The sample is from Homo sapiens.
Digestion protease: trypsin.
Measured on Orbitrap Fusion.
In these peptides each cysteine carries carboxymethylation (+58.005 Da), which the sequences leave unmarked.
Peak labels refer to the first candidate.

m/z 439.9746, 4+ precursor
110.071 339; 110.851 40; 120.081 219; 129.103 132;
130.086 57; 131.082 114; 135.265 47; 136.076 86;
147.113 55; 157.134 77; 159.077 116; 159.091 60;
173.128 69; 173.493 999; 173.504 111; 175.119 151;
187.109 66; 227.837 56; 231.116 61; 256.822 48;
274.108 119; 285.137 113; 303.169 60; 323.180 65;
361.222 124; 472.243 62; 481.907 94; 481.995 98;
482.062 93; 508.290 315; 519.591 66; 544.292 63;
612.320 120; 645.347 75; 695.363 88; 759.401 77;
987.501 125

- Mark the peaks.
  175.119 is y1+; 361.222 is y3+; 508.290 is y4+; 645.347 is y5+; 323.180 is y5++; 759.401 is y6+; 987.501 is y8+; 612.320 is y10++; 519.591 is y13+++; 173.128 is a2+; 110.071 is imm H; 120.081 is imm F

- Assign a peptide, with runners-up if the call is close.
  #1 ISADFHVDLNHFSVR, 0.99

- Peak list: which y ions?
  y1, y3, y4, y5, y6, y8, y10 and y13.

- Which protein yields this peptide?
  Dedicator of cytokinesis protein 9 (DOCK9, Q9BZ29), residues 412 to 426.

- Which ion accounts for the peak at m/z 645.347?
  It is y5+ at m/z 645.347: the last 5 residues (HFSVR), charge 1+.